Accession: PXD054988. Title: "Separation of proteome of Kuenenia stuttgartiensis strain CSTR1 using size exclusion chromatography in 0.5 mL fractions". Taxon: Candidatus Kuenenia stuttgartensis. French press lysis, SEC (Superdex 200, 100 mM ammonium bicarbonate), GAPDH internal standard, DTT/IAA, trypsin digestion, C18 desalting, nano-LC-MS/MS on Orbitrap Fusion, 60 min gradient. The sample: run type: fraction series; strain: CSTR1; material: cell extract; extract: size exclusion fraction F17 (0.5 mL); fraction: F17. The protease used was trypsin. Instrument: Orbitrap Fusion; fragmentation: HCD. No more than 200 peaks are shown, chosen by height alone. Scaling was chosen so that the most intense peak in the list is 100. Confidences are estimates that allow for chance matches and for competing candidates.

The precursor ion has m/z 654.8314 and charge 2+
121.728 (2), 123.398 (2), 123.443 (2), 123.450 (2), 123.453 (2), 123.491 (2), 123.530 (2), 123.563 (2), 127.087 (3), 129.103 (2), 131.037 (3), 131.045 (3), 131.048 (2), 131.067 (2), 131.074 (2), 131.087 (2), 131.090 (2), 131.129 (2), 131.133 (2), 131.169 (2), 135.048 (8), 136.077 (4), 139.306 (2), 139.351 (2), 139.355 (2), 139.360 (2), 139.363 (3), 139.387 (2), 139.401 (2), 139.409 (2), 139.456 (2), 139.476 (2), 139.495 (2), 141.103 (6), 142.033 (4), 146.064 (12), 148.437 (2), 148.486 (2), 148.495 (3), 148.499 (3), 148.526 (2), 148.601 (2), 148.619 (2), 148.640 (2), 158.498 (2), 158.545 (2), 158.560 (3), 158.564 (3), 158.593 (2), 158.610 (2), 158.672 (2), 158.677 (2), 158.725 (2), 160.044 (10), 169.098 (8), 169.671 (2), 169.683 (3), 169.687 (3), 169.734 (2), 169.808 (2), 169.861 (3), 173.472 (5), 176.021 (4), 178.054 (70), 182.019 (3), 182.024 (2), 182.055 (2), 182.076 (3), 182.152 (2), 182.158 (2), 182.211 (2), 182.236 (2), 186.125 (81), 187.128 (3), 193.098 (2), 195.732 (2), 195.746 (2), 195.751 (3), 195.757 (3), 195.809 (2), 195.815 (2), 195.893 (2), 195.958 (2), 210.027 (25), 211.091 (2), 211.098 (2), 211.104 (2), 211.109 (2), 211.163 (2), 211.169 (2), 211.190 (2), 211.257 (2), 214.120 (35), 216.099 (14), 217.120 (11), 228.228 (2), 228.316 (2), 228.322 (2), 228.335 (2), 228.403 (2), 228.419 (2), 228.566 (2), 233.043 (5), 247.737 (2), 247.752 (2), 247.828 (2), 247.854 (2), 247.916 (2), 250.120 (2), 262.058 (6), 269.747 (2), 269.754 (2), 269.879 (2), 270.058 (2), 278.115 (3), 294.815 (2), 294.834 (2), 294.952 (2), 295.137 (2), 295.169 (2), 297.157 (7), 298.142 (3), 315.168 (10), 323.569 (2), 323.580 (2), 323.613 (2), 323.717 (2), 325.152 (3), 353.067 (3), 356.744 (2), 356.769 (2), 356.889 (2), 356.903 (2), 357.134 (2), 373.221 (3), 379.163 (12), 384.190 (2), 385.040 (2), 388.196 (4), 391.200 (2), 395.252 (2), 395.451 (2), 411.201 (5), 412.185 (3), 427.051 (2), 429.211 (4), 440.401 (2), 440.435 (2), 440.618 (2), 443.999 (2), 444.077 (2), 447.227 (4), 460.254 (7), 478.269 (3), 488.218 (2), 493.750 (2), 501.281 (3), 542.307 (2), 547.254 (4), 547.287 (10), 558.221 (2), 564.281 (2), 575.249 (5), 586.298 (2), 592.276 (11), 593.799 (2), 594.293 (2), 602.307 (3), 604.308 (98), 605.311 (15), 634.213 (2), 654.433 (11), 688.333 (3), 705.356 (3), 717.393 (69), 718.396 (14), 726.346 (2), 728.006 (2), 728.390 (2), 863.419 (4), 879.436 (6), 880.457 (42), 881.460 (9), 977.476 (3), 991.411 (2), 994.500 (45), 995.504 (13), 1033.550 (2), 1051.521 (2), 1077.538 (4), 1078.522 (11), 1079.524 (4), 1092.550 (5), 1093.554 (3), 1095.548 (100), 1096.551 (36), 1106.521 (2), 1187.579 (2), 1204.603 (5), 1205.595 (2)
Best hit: NVTNYLGSSRPT, probability 99%
Formula: C55H89N17O20
Theoretical neutral mass: 1307.6470 Da
Matched intensity: 59%
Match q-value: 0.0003
Protein match: Methylthioribose-1-phosphate isomerase (mtnA, A0A2C9CD35)
Position in protein: 83-94
Organism: Kuenenia stuttgartiensis
Stretches of unproven order: N1-V2, P11-T12
Peaks accounted for: y10 (1095.55), y6 (604.31), a2 (186.13), y7 (717.39), y9 (994.50), y8 (880.46), y10 M+1 (1096.55), b2 (214.12), y6 M+1 (605.31), y7 M+1 (718.40), int(TN) (216.10), y9 M+1 (995.50), int(TNY) (379.16), y2 (217.12), b5 (592.28), y10-NH3 (1078.52), y5 (547.29), b3 (315.17), y8 M+1 (881.46), y4 (460.25), b3-H2O (297.16), b10 (1092.55), b4-H2O (411.20), b5-NH3 (575.25), int(GSSR) (388.20), b4 (429.21), Imm-Y (136.08), y10-NH3 M+1 (1079.52), y10-H2O (1077.54), y3 (373.22), b4-NH3 (412.19), a2 M+1 (187.13), y9-NH3 (977.48), int(NY) (278.12), b6-NH3 (688.33), b3-NH3 (298.14), b10 M+1 (1093.55), b6 (705.36), y6-H2O (586.30), int(NY-CO) (250.12), int(NYL) (391.20), a5 (564.28)